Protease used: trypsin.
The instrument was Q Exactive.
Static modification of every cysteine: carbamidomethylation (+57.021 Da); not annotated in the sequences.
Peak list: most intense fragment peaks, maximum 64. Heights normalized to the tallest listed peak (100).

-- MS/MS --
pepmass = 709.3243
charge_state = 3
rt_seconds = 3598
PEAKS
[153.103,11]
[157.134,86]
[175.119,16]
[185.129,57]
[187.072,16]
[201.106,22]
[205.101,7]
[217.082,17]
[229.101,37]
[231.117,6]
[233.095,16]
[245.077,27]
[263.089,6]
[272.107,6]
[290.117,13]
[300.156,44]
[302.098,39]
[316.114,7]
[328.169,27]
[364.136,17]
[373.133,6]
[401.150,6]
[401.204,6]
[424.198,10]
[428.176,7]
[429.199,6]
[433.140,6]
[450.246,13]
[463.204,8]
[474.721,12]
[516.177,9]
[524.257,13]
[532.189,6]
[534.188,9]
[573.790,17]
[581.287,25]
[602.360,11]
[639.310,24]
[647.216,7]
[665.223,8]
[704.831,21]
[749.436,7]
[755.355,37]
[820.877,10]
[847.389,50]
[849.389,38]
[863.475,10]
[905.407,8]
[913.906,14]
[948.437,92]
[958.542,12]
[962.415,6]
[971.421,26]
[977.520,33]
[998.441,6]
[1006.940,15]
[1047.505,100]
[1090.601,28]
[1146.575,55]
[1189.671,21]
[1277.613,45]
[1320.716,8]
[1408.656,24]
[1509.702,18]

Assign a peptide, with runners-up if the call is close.
LADEGMTMMVVTHEMGFAR
Estimated confidence: almost certain, 99%

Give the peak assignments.
1047.505 (y9), 948.437 (y8), 157.134 (a2), 185.129 (b2), 1146.575 (y10), 847.389 (y7), 1277.613 (y11), 300.156 (b3), 302.098 (int DEG), 849.389 (y15++), 755.355 (y13++), 245.077 (int DE), 971.421 (y17++), 581.287 (y5), 639.310 (y11++), 1408.656 (y12), 704.831 (y12++), 1509.702 (y13), 573.790 (y10++), 217.082 (int DE-CO), 364.136 (int MTM), 233.095 (int MT), 175.119 (y1), 187.072 (int AD), 1006.940 (y18++), 913.906 (y16++), 290.117 (int GMT), 450.246 (y4), 524.257 (y9++), 474.721 (y8++), 820.877 (y14++), 424.198 (y7++), 463.204 (int TMMV), 205.101 (int GF), 316.114 (int ADE), 401.204 (a4), 272.107 (int GMT-H2O), 263.089 (int MM), 231.117 (int MV), 433.140 (int DEGM), 429.199 (b4), 373.133 (int ADEG)

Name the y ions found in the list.
y1, y4, y5, y7, y8, y9, y10, y11, y12, y13, y14, y15, y16, y17 and y18.

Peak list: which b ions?
b2, b3 and b4.

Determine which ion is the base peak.
The peak at m/z 1047.505 belongs to y9, i.e. the last 9 residues (VTHEMGFAR), charge 1+.

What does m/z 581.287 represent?
That peak, m/z 581.287, is y5: the last 5 residues (MGFAR), charge 1+.